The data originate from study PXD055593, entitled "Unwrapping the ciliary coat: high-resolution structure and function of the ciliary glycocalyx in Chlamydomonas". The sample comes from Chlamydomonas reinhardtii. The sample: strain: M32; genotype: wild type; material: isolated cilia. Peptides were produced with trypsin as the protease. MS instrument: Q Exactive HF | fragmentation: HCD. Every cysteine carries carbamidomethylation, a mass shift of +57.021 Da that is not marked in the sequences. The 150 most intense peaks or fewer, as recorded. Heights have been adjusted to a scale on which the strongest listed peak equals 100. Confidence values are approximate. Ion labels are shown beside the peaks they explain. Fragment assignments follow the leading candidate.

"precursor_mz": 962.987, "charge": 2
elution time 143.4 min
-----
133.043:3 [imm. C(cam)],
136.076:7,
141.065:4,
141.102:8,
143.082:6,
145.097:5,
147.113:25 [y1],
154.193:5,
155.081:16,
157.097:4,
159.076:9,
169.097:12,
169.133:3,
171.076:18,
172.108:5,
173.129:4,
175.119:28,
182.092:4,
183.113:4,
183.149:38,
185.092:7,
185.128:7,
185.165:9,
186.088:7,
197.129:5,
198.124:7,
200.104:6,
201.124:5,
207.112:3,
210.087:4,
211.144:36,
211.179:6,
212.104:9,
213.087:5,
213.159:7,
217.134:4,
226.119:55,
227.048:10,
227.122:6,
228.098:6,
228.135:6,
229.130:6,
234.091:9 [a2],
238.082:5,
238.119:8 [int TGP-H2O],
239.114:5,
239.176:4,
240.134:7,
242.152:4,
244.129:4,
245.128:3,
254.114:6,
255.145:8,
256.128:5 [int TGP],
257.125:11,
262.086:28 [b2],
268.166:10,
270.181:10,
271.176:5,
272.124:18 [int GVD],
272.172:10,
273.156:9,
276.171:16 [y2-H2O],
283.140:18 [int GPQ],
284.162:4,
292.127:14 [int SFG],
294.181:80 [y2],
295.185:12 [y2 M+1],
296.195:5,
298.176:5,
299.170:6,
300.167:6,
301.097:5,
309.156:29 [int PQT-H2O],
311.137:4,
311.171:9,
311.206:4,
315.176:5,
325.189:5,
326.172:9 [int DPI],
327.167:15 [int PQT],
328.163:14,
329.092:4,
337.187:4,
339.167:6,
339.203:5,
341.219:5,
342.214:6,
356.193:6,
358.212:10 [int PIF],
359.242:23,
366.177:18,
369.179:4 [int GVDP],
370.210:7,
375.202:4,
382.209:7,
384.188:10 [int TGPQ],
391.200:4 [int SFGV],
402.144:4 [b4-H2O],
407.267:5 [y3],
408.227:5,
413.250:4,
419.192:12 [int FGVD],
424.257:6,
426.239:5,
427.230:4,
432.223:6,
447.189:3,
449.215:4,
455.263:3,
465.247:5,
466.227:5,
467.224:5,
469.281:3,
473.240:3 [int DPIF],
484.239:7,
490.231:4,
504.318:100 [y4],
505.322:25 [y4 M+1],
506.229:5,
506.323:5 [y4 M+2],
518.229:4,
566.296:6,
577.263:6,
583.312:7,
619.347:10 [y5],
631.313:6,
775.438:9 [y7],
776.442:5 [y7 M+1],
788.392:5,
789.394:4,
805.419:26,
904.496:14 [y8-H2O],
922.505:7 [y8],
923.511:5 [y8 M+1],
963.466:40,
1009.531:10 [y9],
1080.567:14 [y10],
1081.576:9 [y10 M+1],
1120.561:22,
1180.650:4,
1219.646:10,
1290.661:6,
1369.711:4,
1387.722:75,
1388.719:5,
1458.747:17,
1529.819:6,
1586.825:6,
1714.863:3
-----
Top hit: TCTGPQTVASFGVDPIFK
Reliability: near certain
Modifications: only the fixed ones
Theoretical neutral mass: 1923.9400 Da
Share of listed intensity explained: 36%
Observed mass: 1923.959 Da
Residues whose order the peaks leave open: T1-C2, T3-V8, G12-V13